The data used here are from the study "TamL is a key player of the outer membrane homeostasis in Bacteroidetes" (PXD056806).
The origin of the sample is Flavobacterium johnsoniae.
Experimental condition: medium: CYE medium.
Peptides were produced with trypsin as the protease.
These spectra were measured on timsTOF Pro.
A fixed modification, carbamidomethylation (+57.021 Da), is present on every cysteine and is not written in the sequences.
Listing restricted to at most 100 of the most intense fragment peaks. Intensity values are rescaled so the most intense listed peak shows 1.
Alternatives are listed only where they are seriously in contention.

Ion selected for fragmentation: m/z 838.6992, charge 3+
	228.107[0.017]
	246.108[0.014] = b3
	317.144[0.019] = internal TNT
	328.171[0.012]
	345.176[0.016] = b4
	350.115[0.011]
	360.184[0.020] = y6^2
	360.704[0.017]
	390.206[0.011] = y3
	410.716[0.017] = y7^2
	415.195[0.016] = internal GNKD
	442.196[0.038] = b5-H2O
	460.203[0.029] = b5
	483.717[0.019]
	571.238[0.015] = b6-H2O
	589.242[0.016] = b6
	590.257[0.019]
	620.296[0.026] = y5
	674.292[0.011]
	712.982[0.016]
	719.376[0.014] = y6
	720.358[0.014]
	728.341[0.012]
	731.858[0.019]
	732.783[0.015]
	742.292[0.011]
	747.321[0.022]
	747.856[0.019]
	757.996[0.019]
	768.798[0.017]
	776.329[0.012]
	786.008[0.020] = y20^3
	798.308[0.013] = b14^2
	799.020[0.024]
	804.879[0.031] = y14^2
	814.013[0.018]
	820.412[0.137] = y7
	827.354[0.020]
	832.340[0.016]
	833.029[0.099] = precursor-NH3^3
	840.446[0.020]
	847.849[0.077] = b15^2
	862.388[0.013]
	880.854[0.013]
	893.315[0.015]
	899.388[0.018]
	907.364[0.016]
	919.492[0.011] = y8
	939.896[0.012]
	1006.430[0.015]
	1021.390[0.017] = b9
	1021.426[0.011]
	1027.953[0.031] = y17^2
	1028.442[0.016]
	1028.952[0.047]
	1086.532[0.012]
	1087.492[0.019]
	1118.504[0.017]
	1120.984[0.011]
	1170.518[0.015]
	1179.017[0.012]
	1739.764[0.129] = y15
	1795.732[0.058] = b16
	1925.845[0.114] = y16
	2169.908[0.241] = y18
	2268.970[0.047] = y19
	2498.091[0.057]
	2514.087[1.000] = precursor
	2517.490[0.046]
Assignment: TGSVDEWMDCGNKDVTVETNTR, 99%
Modified residues: only the fixed ones; Elemental formula: C101H160N30O41S2; Calculated monoisotopic mass: 2513.0799 Da; Share of listed intensity explained: 75%; Bonds covered: 13 of 21; Order not shown by the fragments: T1-G2, C10-D14, E18-T19, N20-R22